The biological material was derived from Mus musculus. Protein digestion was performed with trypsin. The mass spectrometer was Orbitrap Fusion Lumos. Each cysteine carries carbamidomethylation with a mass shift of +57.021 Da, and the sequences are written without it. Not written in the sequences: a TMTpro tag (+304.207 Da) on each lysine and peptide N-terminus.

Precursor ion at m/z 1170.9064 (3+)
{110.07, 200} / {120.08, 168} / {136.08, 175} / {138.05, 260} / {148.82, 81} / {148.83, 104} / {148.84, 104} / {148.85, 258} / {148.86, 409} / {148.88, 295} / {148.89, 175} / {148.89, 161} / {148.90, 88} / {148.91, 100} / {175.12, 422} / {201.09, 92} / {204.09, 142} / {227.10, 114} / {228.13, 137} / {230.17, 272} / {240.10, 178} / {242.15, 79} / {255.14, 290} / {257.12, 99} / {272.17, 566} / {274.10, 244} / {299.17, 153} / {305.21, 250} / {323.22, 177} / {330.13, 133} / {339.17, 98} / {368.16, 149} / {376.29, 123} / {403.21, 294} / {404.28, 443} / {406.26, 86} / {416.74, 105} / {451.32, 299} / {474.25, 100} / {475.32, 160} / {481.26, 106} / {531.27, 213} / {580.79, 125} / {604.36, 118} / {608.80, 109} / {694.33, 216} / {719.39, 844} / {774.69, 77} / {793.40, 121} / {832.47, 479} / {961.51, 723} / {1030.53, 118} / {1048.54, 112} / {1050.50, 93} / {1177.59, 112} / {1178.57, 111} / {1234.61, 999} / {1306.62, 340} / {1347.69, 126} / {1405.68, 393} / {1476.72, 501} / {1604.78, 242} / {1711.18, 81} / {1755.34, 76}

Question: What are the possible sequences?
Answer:
  VAEDLESEGLMAEEVQAVQQQEVYGAMPR [high]

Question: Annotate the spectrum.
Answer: 175.12 is y1; 272.17 is y2; 403.21 is y3; 474.25 is y4; 531.27 is y5; 694.33 is y6; 793.40 is y7; 1050.50 is y9; 1306.62 is y11; 1405.68 is y12; 1476.72 is y13; 1604.78 is y14; 404.28 is b1; 475.32 is b2; 604.36 is b3; 719.39 is b4; 832.47 is b5; 961.51 is b6; 1048.54 is b7; 1177.59 is b8; 1234.61 is b9; 1347.69 is b10; 255.14 is y2-NH3; 1030.53 is b7-H2O; 376.29 is a1; 201.09 is int(AE); 228.13 is int(VQ); 257.12 is int(QQ); 274.10 is int(SEG); 299.17 is int(VQA); 330.13 is int(AEE); 136.08 is imm Y; 305.21 is intact tag

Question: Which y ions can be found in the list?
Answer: y1, y2, y3, y4, y5, y6, y7, y9, y11, y12, y13 and y14.

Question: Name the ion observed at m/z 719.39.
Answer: The m/z 719.39 peak is b4, meaning the first 4 residues (VAED), charge 1+.

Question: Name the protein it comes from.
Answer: Spectrin alpha chain, non-erythrocytic 1 (Sptan1, P16546), residues 1153 to 1181.